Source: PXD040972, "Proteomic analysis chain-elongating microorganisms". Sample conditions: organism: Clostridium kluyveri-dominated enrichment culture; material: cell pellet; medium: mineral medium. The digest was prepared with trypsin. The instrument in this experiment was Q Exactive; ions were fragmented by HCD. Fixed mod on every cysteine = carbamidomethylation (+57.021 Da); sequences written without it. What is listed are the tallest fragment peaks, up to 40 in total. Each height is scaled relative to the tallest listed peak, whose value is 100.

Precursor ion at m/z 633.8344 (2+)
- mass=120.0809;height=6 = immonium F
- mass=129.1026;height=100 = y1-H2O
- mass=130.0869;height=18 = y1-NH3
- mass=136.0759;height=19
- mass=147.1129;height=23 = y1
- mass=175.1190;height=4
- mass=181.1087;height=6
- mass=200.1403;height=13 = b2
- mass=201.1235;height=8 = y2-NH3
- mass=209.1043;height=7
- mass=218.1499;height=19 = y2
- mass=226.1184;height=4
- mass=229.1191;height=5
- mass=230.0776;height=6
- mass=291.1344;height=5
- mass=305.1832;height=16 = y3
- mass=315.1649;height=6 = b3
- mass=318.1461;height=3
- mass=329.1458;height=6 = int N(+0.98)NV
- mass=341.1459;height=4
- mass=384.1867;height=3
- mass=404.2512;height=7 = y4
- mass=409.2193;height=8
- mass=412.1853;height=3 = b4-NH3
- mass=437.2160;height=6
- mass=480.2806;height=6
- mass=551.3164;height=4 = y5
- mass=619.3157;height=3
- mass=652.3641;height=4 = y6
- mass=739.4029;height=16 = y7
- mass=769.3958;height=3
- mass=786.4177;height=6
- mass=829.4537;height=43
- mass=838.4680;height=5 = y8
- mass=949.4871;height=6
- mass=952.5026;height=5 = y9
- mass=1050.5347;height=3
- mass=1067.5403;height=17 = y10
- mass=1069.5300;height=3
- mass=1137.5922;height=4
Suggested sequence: AKN(+0.98)NVSTFVSAK - 0.98
Monoisotopic mass: 1265.6616 Da
Precursor error: -5.8 ppm
Matched intensity: 64%
Bonds covered: 10 of 11
Stretches of unproven order: A1-K2